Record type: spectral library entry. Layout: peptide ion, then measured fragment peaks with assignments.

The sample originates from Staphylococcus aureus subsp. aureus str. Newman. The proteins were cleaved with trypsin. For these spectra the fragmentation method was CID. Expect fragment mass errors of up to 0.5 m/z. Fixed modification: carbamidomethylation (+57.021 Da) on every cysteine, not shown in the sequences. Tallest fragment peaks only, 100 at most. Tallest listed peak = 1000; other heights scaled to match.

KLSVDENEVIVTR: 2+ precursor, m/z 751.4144
	1260.67; 1000 <y(11)>
	742.24; 936 <prec-H2O++>
	1074.52; 683 <y(9)>
	959.51; 595 <y(8)>
	1261.69; 565 <y(11) isotope>
	742.89; 469
	734.09; 458
	657.19; 430
	733.28; 419
	1373.81; 407 <y(12)>
	830.50; 382 <y(7)>
	716.41; 350 <y(6)>
	1075.65; 346 <y(9) isotope>
	587.38; 306 <y(5)>
	488.27; 301 <y(4)>
	1173.71; 280 <y(10)>
	984.89; 279
	728.69; 240
	543.29; 230 <b(5)>
	913.57; 227
	422.21; 215
	720.19; 208
	1012.67; 195
	687.38; 194 <y(12)++>
	814.47; 191
	960.50; 183 <y(8) isotope>
	666.29; 179
	423.34; 173
	375.15; 172 <y(3)>
	729.49; 167
	424.34; 161
	1374.81; 144 <y(12) isotope>
	1014.62; 141 <b(9)>
	1216.74; 129
	1174.79; 125 <y(10) isotope>
	1242.64; 124 <y(11)-H2O>
	924.51; 120
	1013.59; 113
	831.57; 113 <y(7) isotope>
	738.64; 112
	985.61; 112
	914.46; 111
	669.29; 110
	1226.83; 109
	1127.69; 109 <b(10)>
	570.39; 105 <y(5)-NH3>
	718.94; 104
	546.52; 100
	689.87; 99
	636.51; 99
	489.26; 98 <y(4) isotope>
	421.38; 95
	585.84; 91
	672.34; 90 <b(6)>
	717.56; 90 <y(6) isotope>
	456.31; 87
	1128.67; 87 <b(10) isotope>
	815.45; 85
	604.42; 83
	692.64; 82
	678.19; 81
	701.33; 80
	1258.40; 80
	730.53; 78
	864.33; 78
	637.94; 78
	1015.51; 78 <b(9) isotope>
	1226.20; 77
	1274.81; 76
	925.48; 75
	685.00; 75
	670.28; 74
	649.90; 74
	699.58; 74
	525.41; 73 <b(5)-H2O>
	1129.58; 73
	724.27; 71
	700.29; 71
	882.72; 70
	1024.88; 70
	942.61; 69
	471.20; 68
	915.46; 67 <b(8)>
	276.13; 67 <y(2)>
	997.54; 67 <b(9)-NH3>
	685.67; 66
	698.81; 65
	242.23; 63 <b(2)>
	1004.22; 63
	735.06; 60
	565.28; 60
	1355.71; 59 <y(12)-H2O>
	526.30; 59
	941.36; 58
	721.28; 58
	931.71; 57
	688.40; 57
	571.23; 57
	786.64; 56
	644.05; 56
Reliability: 0.99

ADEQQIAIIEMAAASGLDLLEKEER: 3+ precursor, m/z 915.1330
	1030.34; 1000 <y(19)++>
	1086.93; 578 <y(20)++>
	1151.42; 247
	1150.68; 229 <y(21)++>
	938.37; 224 <y(17)++>
	1031.23; 193
	994.61; 164 <y(18)++>
	995.31; 148
	881.80; 102 <y(16)++>
	1099.89; 95
	685.44; 84 <b(6)>
	816.94; 78
	894.55; 77
	999.42; 73
	880.49; 71
	1202.37; 64
	1136.91; 57
	897.66; 57
	1142.64; 56
	1072.97; 54
	830.80; 53
	1215.23; 52
	903.66; 51
	1260.40; 51
	572.34; 50 <b(5)>
	939.07; 48
	866.64; 48
	949.76; 48
	1087.87; 47
	893.41; 47
	1206.34; 46
	1021.66; 45
	1205.48; 44
	1295.99; 43
	1149.71; 41
	1259.29; 39
	804.64; 37
	1329.04; 36
	1134.51; 36
	900.45; 36
	1219.18; 35
	751.76; 35
	426.31; 34
	1267.78; 34
	1114.02; 33
	1097.43; 33
	1141.68; 33
	1108.69; 33
	756.55; 32 <b(7)>
	806.41; 32
	1028.92; 31
	793.32; 31
	1281.08; 30
	1181.93; 30
	734.07; 29
	1300.05; 29
	1200.25; 29
	1285.74; 29
	1250.12; 29
	667.47; 29
	1089.88; 29
	879.27; 28
	1220.18; 28
	885.72; 28
	1262.40; 28
	1124.00; 27
	854.66; 27
	888.98; 27
	958.68; 27
	637.73; 26
	655.49; 26
	1210.42; 26
	1135.31; 26
	874.65; 26
	1630.14; 25
	368.25; 25
	803.98; 25
	802.73; 25
	817.62; 25
	1279.32; 25 <y(23)++>
	715.76; 25
	1288.83; 25 <y(11)>
	946.53; 24
	884.91; 24
	1034.81; 24
	937.43; 23
	1033.52; 23
	960.80; 23
	677.32; 23
	843.85; 23
	980.90; 23
	954.46; 22
	739.33; 22
	1184.68; 22
	898.74; 22
	1077.69; 22
	1050.64; 22
	668.51; 22
	1019.03; 22
	996.38; 22
Reliability: 0.99

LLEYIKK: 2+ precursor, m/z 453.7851
	680.41; 1000 <y(5)>
	547.47; 356
	199.15; 297 <a(2)>
	444.47; 243
	551.37; 227 <y(4)>
	471.43; 202
	227.12; 186 <b(2)>
	432.69; 175
	447.20; 172
	473.81; 165
	793.48; 156 <y(6)>
	438.78; 143
	418.20; 142
	429.10; 133
	436.20; 104
	397.17; 95 <y(6)++>
	555.31; 95
	632.42; 91 <b(5)>
	662.48; 90 <y(5)-H2O>
	278.20; 89
	445.23; 86
	566.63; 85
	543.52; 83
	431.43; 80
	441.58; 72
	641.28; 71
	558.02; 68
	718.34; 66
	275.13; 65 <y(2)>
	519.23; 62 <b(4)>
	804.35; 57
	567.46; 55
	735.40; 54
	388.32; 53 <y(3)>
	464.94; 53
	467.08; 52
	430.57; 49
	805.35; 44
	435.26; 43
	356.27; 43 <b(3)>
	604.34; 43
	346.82; 42
	614.57; 41
	331.59; 40
	406.19; 36
	681.48; 34 <y(5) isotope>
	147.14; 34 <y(1)>
	565.42; 34
	424.41; 33
	340.47; 33
	592.59; 32
	439.79; 32
	426.16; 31
	642.23; 31
	548.37; 30
	529.00; 30
	534.44; 30
	538.47; 30
	237.17; 30
	413.24; 30
	241.64; 29
	419.12; 29
	283.26; 27
	559.02; 27
	359.64; 27
	423.47; 25
	615.38; 25
	400.39; 25
	545.41; 25
	488.39; 25
	528.18; 25
	425.42; 25
	622.10; 25
	491.07; 24
	437.32; 24
	591.51; 24
	500.37; 24
	374.29; 23
	778.53; 23
	540.55; 23
	579.26; 23
	806.44; 23
	605.59; 23
	175.14; 23
	628.29; 23
	556.53; 22
	422.44; 22
	544.39; 22
	389.32; 22
	537.51; 21
	265.18; 21
	417.32; 21
	396.08; 21
	734.41; 21
	517.24; 20
	553.41; 20
	410.28; 20
	373.22; 20
	260.86; 20
	736.43; 20
Reliability: 0.99

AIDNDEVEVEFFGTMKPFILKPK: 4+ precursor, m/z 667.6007
	828.82; 1000 <y(21)+++>
	630.63; 580 <y(11)++>
	704.21; 358 <y(12)++>
	842.34; 353 <y(14)++>
	777.71; 330 <y(13)++>
	956.37; 274 <y(16)++>
	891.84; 182 <y(15)++>
	822.89; 175 <y(21)-H2O+++ or y(21)-NH3+++>
	1005.91; 135 <y(17)++>
	631.59; 127
	1114.51; 114 <b(10)>
	886.55; 110 <b(8)>
	1127.99; 99 <y(19)++>
	658.57; 94 <b(6)>
	869.81; 86
	621.63; 85 <y(11)-H2O++>
	843.35; 84
	602.21; 81 <y(10)++>
	518.84; 75
	595.11; 73
	870.73; 72
	555.86; 65
	1070.42; 62 <y(18)++>
	632.24; 62
	705.12; 62
	695.19; 60
	1261.65; 57 <b(11)>
	790.28; 54
	649.54; 54
	752.33; 53
	638.12; 52
	778.66; 52
	957.13; 51
	650.42; 50
	985.56; 49 <b(9)>
	784.78; 44
	1006.68; 44
	421.88; 42
	947.36; 40
	551.32; 39
	1115.59; 36 <b(10) isotope>
	713.71; 35
	740.32; 35
	469.90; 35
	573.27; 33
	892.57; 33
	1262.70; 33 <b(11) isotope>
	829.67; 32
	641.31; 31 <b(6)-NH3>
	840.96; 29
	785.65; 29
	833.19; 28
	512.60; 27
	887.55; 27 <b(8) isotope>
	757.50; 26 <b(7)>
	846.79; 26
	817.20; 25
	768.48; 25
	1128.76; 24
	598.57; 23 <y(5)>
	1096.48; 23
	707.94; 22
	493.18; 21
	653.60; 20
	485.42; 20 <y(4)>
	474.26; 20
	702.28; 20
	986.65; 20 <b(9) isotope>
	529.39; 19
	746.47; 19
	654.76; 18
	640.42; 18
	1097.59; 18
	769.19; 17
	823.75; 17
	802.75; 17
	588.65; 17
	558.05; 16
	645.49; 16
	948.21; 16
	647.02; 16
	967.76; 16
	801.48; 15
	643.76; 15
	893.45; 15
	463.71; 15
	538.43; 15
	552.03; 14
	807.62; 14
	696.00; 14
	623.42; 14
	457.25; 14
	622.58; 14
	844.65; 14
	657.57; 14
	519.52; 14
	909.41; 14
	830.87; 14
	267.21; 13
	458.21; 13
Reliability: 0.99